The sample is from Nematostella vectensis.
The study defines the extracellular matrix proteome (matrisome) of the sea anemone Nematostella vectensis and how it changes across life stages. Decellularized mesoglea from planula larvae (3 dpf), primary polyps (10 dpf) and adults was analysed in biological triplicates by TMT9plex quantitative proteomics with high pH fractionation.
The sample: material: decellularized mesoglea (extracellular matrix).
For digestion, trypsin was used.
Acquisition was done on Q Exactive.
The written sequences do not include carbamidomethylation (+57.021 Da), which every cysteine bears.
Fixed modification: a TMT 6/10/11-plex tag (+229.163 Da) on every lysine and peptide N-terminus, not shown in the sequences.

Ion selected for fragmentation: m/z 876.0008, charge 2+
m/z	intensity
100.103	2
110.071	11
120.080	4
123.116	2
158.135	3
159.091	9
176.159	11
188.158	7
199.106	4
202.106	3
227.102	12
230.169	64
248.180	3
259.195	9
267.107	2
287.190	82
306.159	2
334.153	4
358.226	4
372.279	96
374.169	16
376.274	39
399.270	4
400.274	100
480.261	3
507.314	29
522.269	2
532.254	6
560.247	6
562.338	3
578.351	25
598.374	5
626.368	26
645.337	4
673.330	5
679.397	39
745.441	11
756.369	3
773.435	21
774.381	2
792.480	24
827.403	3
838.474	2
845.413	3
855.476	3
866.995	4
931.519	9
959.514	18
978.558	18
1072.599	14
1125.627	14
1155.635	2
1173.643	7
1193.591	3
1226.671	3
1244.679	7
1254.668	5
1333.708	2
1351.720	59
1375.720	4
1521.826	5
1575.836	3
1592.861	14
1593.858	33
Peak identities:
120.080: immonium F
159.091: immonium W
199.106: int(PE-CO)
227.102: int(PE)
230.169: tag ion
259.195: a1
287.190: b1
306.159: int(FW-CO)
334.153: int(FW)
372.279: a2
374.169: int(PEF)
376.274: y1
400.274: b2
507.314: y2
560.247: int(PEFW)
578.351: y3
598.374: a4
626.368: b4
673.330: int(PEFWL)
679.397: y4
745.441: a5
773.435: b5
774.381: int(PEFWLT)
792.480: y5
866.995: parent-H2O^2
931.519: a6
959.514: b6
978.558: y6
1072.599: b7
1125.627: y7
1155.635: b8-H2O
1173.643: b8
1226.671: b9-H2O
1244.679: b9
1254.668: y8
1333.708: y9-H2O
1351.720: y9
1375.720: b10
Possible peptides:
#1 GIPEFWLTAMK (0.99)
Calculated monoisotopic mass: 1749.9893 Da
Precursor error: -1.3 ppm
Bonds covered: 10 of 10
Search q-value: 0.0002
Protein: Nucleosome assembly protein 1-like 1 (NEMVEDRAFT_v1g236778, A7RZK7)
Residues: 174-184
Observed mass: 1749.987 Da